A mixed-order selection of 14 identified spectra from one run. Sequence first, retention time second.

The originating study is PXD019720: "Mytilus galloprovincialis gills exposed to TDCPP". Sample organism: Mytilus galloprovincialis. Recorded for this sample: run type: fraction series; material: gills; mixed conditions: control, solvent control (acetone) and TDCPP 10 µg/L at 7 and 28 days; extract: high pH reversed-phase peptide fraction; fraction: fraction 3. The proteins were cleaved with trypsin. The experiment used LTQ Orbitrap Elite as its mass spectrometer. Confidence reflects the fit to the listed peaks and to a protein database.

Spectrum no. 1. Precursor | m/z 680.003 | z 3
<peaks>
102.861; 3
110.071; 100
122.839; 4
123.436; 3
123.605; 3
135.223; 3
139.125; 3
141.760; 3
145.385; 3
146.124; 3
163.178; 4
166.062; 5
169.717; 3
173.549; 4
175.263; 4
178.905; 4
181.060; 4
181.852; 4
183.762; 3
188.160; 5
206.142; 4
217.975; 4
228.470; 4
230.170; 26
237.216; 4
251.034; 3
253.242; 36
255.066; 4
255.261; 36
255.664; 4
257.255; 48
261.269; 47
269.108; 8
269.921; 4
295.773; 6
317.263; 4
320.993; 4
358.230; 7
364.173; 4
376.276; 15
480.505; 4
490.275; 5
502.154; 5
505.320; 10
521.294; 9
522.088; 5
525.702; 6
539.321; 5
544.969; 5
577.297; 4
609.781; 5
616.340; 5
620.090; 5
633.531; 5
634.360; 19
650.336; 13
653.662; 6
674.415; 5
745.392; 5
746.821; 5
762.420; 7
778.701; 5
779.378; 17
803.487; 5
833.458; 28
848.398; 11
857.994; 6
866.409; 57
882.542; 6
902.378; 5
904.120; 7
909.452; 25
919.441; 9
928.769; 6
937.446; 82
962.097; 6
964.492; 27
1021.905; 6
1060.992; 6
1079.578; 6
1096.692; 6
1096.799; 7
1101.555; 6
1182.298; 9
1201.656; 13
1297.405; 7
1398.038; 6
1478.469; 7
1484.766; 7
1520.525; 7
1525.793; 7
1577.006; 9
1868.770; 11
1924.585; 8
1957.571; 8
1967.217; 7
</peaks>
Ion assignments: y1 (376.276); y2 (505.320); y3 (634.360); y4 (762.420); y5 (833.458); y6 (964.492); y7 (1101.555); b1 (358.230); b2 (521.294); b3 (650.336); b4 (779.378); b5 (866.409); b6 (937.446); y4-NH3 (745.392); b5-H2O (848.398); b6-H2O (919.441); a6 (909.452); internal HM (269.108); immonium H (110.071); intact tag (230.170)
Best match: (tmt)-QYEESAHMAQEEK(tmt) (99%)
Eluted at 66.6 min

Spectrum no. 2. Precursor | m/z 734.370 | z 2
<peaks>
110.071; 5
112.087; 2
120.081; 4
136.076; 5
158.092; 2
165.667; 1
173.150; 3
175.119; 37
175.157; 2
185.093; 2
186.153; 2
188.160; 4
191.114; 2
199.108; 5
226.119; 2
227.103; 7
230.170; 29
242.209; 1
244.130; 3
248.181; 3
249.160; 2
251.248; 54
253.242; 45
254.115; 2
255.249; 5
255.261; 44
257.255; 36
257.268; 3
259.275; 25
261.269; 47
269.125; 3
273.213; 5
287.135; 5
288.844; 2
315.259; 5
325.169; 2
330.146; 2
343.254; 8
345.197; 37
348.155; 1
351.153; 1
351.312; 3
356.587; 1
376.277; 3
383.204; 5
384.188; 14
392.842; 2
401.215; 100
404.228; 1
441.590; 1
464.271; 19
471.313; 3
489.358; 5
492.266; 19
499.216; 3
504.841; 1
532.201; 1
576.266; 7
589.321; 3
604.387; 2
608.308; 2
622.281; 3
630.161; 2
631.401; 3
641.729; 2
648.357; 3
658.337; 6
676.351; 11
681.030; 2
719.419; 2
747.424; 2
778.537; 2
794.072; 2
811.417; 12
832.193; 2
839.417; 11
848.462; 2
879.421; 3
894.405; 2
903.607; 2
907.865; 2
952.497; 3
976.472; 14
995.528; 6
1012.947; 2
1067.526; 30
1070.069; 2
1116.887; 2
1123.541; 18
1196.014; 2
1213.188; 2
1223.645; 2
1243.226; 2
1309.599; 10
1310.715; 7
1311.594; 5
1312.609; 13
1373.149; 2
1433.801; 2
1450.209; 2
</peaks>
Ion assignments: y1 (175.119); y3 (401.215); y7 (879.421); y8 (976.472); y9 (1123.541); b1 (345.197); b2 (492.266); b3 (589.321); b4 (676.351); b5 (839.417); b6 (952.497); b7 (1067.526); y1-NH3 (158.092); y2-NH3 (287.135); y3-H2O (383.204); y3-NH3 (384.188); y4-NH3 (499.216); b4-H2O (658.337); a2 (464.271); a4 (648.357); a5 (811.417); internal PS (185.093); internal PE-CO (199.108); internal PE (227.103); internal PSY-H2O (330.146); internal PSY (348.155); internal PSYLD (576.266); immonium R-NH3 (112.087); immonium F (120.081); immonium Y (136.076); intact tag (230.170)
Best match: (tmt)-DFPSYLDPER (99%)
Likely interfering peptide: (tmt)-LQFEDDLK(tmt) (2+, m/z 733.42): y1 (376.277); b2 (471.313); y2 (489.358); y3 (604.387); y4 (719.419); b4 (747.424); y5 (848.462); y6 (995.528)
Eluted at 136.0 min

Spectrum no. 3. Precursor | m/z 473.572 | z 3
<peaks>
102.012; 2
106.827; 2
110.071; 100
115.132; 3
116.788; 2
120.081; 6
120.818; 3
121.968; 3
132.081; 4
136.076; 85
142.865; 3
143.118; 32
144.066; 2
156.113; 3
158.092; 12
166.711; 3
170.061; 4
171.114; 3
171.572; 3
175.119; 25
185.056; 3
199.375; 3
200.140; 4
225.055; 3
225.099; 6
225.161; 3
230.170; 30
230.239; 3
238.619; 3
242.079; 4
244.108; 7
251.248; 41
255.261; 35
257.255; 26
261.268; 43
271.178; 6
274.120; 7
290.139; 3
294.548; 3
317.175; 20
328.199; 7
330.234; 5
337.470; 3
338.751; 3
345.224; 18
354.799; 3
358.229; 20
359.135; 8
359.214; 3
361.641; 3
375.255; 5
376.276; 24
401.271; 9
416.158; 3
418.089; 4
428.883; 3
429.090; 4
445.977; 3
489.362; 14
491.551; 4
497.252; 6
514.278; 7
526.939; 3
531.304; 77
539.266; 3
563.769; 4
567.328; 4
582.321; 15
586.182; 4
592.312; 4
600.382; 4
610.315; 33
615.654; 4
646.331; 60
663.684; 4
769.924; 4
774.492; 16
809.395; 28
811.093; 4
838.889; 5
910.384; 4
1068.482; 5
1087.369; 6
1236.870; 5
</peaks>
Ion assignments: y1 (175.119); y3 (345.224); y4 (531.304); y5 (646.331); y6 (809.395); b1 (358.229); b3 (610.315); y1-NH3 (158.092); y2-NH3 (271.178); y3-NH3 (328.199); y4-NH3 (514.278); a1 (330.234); a3 (582.321); internal GL-CO (143.118); internal GL (171.114); internal WG (244.108); internal DWG (359.135); internal DHY (416.158); immonium H (110.071); immonium Y (136.076); intact tag (230.170)
Best match: (tmt)-QDHYDWGLR (99%)
Eluted at 86.8 min

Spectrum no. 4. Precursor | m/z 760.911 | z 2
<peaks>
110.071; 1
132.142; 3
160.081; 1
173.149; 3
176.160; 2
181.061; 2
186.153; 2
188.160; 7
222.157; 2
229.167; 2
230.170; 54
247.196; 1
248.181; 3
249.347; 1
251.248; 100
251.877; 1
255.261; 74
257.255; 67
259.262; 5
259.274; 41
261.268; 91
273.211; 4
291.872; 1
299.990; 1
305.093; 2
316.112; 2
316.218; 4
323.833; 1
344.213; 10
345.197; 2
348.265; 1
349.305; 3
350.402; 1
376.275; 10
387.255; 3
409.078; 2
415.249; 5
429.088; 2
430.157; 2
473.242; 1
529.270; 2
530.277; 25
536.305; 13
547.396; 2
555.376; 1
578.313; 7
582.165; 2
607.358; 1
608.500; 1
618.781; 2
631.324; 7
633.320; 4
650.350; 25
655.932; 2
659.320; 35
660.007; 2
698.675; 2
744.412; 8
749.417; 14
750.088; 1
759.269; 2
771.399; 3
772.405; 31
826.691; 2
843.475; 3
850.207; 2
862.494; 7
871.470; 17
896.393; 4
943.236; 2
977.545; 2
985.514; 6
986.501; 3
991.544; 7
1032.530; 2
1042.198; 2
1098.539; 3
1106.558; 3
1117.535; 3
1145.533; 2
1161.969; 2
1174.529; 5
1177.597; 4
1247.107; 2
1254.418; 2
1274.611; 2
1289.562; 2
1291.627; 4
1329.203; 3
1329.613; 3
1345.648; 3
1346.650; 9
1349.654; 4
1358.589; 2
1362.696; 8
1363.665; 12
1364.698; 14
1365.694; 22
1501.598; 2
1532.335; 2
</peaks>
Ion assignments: y1 (376.275); y2 (536.305); y3 (650.350); y4 (749.417); y5 (862.494); y6 (991.544); y8 (1177.597); b1 (344.213); b2 (415.249); b3 (530.277); b4 (659.320); b5 (772.405); b6 (871.470); b7 (985.514); y3-NH3 (633.320); a1 (316.218); a2 (387.255); a4 (631.324); a5 (744.412); a6 (843.475); internal ADE (316.112); intact tag (230.170)
Best match: (tmt)-NADELVNC(cam)K(tmt) (99%)
Eluted at 89.1 min

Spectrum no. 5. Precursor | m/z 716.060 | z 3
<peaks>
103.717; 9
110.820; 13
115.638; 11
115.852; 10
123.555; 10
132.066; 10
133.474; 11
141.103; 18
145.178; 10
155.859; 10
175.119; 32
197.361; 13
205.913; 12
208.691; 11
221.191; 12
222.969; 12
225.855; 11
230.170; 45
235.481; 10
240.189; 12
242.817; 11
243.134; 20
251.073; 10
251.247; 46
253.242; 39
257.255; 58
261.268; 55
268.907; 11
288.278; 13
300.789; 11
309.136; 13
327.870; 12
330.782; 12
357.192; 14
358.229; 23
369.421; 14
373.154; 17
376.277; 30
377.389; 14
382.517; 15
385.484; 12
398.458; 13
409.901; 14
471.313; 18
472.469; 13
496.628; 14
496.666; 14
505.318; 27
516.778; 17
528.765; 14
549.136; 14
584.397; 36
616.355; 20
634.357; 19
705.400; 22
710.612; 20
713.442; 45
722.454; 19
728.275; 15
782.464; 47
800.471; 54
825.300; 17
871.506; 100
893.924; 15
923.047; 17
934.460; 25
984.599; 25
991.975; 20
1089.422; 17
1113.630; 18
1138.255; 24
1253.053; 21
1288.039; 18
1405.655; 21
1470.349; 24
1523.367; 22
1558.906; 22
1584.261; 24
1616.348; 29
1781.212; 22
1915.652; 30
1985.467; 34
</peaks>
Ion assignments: y1 (376.277); y2 (505.318); y3 (634.357); y4 (705.400); y6 (934.460); b1 (358.229); b2 (471.313); b3 (584.397); b4 (713.442); b5 (800.471); b6 (871.506); b7 (984.599); b8 (1113.630); y3-H2O (616.355); b5-H2O (782.464); intact tag (230.170)
Best match: (tmt)-QLLESAIEVDNAEEK(tmt) (99%)
Eluted at 149.2 min

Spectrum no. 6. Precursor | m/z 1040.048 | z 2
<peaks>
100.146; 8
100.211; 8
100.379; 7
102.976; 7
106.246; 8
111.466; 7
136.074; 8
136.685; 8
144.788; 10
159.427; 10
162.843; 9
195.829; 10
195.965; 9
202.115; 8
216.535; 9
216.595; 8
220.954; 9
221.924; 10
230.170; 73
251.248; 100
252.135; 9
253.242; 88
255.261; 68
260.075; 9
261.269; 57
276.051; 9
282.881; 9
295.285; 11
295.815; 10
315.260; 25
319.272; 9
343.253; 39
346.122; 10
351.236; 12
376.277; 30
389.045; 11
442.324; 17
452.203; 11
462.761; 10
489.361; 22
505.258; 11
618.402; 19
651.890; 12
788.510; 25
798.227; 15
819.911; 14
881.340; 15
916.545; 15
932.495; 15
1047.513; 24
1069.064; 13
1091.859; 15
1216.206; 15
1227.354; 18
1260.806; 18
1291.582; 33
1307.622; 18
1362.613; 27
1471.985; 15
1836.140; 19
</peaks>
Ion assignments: y1 (376.277); y2 (489.361); y3 (618.402); y5 (788.510); y9 (1307.622); b1 (343.253); b2 (442.324); b6 (932.495); b7 (1047.513); b9 (1291.582); b10 (1362.613); a1 (315.260); intact tag (230.170)
Best match: (tmt)-IVGC(cam)LC(cam)DEDAVEIK(tmt) (99%)
Eluted at 150.5 min

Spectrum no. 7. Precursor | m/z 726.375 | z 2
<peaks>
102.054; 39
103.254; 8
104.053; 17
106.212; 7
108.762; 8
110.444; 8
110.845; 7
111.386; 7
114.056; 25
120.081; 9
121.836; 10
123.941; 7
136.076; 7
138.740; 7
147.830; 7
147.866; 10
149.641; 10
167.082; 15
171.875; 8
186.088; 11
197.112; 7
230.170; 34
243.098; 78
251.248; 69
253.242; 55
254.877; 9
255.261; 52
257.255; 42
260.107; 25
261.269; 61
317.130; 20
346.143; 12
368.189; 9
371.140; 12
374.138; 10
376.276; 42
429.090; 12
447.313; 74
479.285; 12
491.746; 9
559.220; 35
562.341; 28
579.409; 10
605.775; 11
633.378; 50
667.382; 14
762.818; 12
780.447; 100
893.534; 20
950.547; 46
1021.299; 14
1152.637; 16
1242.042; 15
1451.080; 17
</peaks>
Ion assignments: y1 (376.276); y2 (447.313); y3 (562.341); y4 (633.378); y5 (780.447); y6 (893.534); y7 (950.547); b1 (114.056); b2 (243.098); b3 (374.138); b5 (559.220); a3 (346.143); internal QG (186.088); internal MQ (260.107); internal MQG (317.130); immonium E (102.054); immonium M (104.053); immonium F (120.081); intact tag (230.170)
Best match: (ac)-AEMQGIFADAK(tmt) (99%)
Eluted at 172.4 min

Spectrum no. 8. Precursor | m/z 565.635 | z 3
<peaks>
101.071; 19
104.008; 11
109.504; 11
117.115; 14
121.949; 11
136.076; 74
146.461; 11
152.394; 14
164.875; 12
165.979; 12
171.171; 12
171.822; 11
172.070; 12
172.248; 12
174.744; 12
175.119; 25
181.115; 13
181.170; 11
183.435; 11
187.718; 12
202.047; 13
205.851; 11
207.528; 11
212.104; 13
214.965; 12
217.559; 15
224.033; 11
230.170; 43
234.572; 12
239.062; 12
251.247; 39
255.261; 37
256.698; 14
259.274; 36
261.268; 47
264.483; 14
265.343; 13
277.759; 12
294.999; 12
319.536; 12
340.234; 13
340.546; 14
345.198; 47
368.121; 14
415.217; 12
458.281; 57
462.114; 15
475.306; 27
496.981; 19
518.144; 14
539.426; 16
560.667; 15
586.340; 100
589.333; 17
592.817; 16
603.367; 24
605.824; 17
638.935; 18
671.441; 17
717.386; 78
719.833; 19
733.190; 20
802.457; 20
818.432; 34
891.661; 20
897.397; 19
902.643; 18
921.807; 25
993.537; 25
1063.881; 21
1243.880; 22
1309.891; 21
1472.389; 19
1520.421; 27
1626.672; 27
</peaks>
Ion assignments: y1 (175.119); y5 (589.333); y7 (717.386); y8 (818.432); b1 (345.198); b2 (458.281); b3 (586.340); internal TEAI (415.217); immonium Q (101.071); immonium Y (136.076); intact tag (230.170)
Best match: (tmt)-DIQQYTGATEAIR (99%)
Eluted at 110.0 min

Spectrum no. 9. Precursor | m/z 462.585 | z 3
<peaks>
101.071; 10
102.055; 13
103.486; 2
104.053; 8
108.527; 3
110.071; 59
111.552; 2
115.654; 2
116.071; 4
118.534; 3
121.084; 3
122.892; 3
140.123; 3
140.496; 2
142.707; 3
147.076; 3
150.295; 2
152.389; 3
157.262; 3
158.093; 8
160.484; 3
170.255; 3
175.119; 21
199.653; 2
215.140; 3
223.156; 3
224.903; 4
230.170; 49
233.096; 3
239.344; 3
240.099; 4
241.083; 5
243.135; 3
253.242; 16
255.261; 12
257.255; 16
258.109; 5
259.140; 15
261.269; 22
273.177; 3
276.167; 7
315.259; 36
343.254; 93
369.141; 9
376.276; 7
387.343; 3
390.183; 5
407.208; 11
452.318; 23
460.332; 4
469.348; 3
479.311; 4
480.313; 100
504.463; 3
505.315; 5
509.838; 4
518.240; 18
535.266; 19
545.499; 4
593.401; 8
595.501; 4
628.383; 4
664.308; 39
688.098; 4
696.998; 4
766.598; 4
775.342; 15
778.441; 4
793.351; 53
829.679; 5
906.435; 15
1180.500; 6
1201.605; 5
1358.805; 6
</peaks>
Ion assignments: y1 (175.119); y2 (276.167); y3 (407.208); y4 (535.266); y5 (664.308); y6 (793.351); y7 (906.435); b1 (343.254); b2 (480.313); b3 (593.401); y1-NH3 (158.093); y2-NH3 (259.140); y3-NH3 (390.183); y4-NH3 (518.240); y6-H2O (775.342); a1 (315.259); a2 (452.318); internal LE-CO (215.140); internal MT (233.096); internal EQ-H2O (240.099); internal LE (243.135); internal EQ (258.109); immonium Q (101.071); immonium E (102.055); immonium M (104.053); immonium H (110.071); intact tag (230.170)
Best match: (tmt)-LHLEEQMTR (99%)
Eluted at 77.0 min

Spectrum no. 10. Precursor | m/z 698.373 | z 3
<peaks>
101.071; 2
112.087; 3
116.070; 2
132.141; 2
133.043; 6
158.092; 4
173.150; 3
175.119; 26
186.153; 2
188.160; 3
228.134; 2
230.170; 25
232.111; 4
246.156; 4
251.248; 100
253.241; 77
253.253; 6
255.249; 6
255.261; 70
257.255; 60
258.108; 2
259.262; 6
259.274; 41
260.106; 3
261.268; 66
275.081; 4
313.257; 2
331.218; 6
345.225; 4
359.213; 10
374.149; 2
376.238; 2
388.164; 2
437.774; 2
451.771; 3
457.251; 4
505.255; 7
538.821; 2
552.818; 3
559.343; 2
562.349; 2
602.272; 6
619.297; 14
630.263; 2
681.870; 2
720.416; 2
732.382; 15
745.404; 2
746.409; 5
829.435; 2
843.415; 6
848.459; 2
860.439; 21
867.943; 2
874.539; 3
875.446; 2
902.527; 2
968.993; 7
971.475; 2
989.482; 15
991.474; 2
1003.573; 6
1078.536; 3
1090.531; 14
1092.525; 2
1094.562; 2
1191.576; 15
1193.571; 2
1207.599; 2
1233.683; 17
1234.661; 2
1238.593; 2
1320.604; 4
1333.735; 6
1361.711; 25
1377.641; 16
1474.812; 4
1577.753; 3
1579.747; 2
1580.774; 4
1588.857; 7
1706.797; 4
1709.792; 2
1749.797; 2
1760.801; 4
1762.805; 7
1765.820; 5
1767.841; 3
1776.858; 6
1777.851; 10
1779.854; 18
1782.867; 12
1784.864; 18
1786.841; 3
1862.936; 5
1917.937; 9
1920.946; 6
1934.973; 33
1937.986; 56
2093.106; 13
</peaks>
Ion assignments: y1 (175.119); y2 (246.156); y3 (345.225); y4 (505.255); y5 (619.297); y6 (732.382); y7 (860.439); y8 (989.482); y9 (1090.531); y10 (1191.576); y12 (1377.641); b1 (359.213); b4 (902.527); b4++ (451.771); b5 (1003.573); b6++ (552.818); b9 (1474.812); b10 (1588.857); y1-NH3 (158.092); y5-NH3 (602.272); y7-NH3 (843.415); y8-H2O (971.475); a1 (331.218); a4 (874.539); prec (2093.106); internal NC(cam)V (374.149); internal LNC(cam) (388.164); immonium Q (101.071); immonium R-NH3 (112.087); immonium C(cam) (133.043); intact tag (230.170)
Best match: (tmt)-EK(tmt)GETTEQLNC(cam)VAR (99%)
Eluted at 67.8 min

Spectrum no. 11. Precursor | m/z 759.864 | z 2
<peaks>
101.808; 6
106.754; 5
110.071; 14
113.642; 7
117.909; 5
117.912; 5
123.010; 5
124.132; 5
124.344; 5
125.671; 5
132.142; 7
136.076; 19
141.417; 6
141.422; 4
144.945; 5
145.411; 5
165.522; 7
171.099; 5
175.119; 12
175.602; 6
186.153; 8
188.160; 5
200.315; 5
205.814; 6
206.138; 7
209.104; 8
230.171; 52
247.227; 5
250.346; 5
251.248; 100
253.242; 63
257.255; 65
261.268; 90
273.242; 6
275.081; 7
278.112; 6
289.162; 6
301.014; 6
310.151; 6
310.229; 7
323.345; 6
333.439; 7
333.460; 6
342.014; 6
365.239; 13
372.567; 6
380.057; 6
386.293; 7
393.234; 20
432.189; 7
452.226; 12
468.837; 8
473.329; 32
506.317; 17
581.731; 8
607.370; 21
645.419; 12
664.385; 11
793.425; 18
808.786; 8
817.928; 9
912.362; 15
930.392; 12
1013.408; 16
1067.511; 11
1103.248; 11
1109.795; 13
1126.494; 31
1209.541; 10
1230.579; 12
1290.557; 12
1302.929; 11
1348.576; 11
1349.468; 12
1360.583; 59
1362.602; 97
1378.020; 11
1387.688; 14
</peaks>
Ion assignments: y1 (175.119); y3 (289.162); y4 (452.226); y8 (912.362); y9 (1013.408); y10 (1126.494); b1 (393.234); b2 (506.317); b3 (607.370); b4 (664.385); b5 (793.425); b7 (1067.511); b8 (1230.579); a1 (365.239); immonium Y (136.076); intact tag (230.171)
Best match: (tmt)-YLTGEC(cam)NYGGR (99%)
Eluted at 83.9 min

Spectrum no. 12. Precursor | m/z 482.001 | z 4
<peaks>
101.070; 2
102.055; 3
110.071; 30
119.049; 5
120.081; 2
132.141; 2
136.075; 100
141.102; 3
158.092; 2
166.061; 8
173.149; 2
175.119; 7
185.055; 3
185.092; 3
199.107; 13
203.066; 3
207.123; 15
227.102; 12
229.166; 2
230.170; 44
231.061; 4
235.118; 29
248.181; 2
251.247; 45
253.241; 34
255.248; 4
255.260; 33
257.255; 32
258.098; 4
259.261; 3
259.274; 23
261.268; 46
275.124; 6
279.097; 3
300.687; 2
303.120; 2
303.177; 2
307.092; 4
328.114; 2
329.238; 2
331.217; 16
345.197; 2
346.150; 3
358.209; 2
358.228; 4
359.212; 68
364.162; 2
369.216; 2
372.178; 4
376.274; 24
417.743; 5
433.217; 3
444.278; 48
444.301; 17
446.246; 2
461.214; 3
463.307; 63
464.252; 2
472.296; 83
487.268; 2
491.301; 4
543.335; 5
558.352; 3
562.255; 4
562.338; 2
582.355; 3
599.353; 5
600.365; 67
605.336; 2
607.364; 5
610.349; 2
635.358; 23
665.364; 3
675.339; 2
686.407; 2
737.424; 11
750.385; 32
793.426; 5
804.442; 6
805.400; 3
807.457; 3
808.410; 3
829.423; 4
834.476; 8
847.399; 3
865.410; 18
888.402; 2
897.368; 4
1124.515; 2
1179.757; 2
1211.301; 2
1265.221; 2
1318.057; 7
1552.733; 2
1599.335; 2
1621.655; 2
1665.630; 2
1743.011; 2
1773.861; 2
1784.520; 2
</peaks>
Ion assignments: y1 (376.274); y2 (463.307); y3 (600.365); y3++ (300.687); y4 (737.424); y4++ (369.216); y5 (834.476); y5++ (417.743); b1 (359.212); b2 (472.296); b3 (635.358); b4 (750.385); b5 (865.410); y3-H2O (582.355); b5-H2O (847.399); a1 (331.217); a2 (444.301); a3 (607.364); internal PE-CO (199.107); internal DD-CO (203.066); internal PH-CO (207.123); internal PE (227.102); internal DD (231.061); internal PH (235.118); internal HH (275.124); internal YD (279.097); internal DDP (328.114); internal EPH-H2O (346.150); internal EPH (364.162); internal PHH (372.178); internal PEPH (461.214); immonium E (102.055); immonium H (110.071); immonium Y (136.075); intact tag (230.170)
Best match: (tmt)-ELYDDPEPHHSK(tmt) (99%)
Eluted at 58.3 min

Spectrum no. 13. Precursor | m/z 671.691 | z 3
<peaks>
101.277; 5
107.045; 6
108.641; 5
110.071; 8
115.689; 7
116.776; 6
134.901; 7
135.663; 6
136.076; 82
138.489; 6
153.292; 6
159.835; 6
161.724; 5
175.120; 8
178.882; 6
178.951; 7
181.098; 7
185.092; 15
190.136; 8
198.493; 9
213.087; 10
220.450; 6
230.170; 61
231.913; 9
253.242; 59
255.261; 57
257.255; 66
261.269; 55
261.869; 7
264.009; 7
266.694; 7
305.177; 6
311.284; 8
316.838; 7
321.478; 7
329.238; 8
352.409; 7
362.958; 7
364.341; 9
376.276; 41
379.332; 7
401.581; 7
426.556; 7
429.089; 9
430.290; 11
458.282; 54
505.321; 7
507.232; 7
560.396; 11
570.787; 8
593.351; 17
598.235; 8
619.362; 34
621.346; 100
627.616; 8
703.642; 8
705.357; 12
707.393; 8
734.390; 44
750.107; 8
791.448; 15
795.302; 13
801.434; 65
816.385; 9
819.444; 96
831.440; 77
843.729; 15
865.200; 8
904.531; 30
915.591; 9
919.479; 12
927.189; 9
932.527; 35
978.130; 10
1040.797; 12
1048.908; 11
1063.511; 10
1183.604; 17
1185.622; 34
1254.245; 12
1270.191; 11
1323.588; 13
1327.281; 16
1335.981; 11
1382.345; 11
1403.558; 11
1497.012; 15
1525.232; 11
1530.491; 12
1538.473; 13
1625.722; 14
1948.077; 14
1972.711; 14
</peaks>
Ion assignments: y1 (376.276); y2 (505.321); y3 (619.362); y4 (734.390); y5 (831.440); b1 (329.238); b2 (458.282); b3 (621.346); b5 (819.444); b6 (932.527); b5-H2O (801.434); a2 (430.290); a3 (593.351); a5 (791.448); a6 (904.531); internal SP (185.092); internal PD (213.087); immonium Y (136.076); intact tag (230.170)
Best match: (tmt)-VEYPTLYSPDNEK(tmt) (99%)
Eluted at 133.3 min

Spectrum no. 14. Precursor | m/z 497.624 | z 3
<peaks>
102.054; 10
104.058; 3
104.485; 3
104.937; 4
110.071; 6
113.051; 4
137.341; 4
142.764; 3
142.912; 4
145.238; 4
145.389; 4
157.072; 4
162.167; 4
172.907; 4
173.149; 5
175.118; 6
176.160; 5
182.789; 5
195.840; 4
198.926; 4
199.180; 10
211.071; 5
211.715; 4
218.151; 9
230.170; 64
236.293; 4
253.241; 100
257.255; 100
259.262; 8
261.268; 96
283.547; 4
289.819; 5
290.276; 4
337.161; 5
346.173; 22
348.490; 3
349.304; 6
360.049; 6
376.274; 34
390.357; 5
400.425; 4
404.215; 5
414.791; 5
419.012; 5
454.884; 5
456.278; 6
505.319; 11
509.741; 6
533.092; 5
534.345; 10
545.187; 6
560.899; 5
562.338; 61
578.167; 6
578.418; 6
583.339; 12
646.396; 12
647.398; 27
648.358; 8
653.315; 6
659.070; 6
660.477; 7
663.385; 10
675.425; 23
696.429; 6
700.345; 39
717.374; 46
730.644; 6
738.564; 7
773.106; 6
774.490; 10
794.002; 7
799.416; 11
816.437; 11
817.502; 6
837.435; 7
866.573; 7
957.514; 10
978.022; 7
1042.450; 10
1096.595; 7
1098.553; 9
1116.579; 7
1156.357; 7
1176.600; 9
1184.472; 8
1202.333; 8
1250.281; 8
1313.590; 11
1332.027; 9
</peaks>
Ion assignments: y1 (376.274); y2 (505.319); y3 (562.338); y4 (675.425); y5 (774.490); b4 (717.374); b5 (816.437); b2-NH3 (456.278); b4-NH3 (700.345); b5-NH3 (799.416); b8-NH3 (1098.553); immonium E (102.054); intact tag (230.170)
Best match: (tmt)-RSEDVLGEK(tmt) (98%)
Eluted at 64.7 min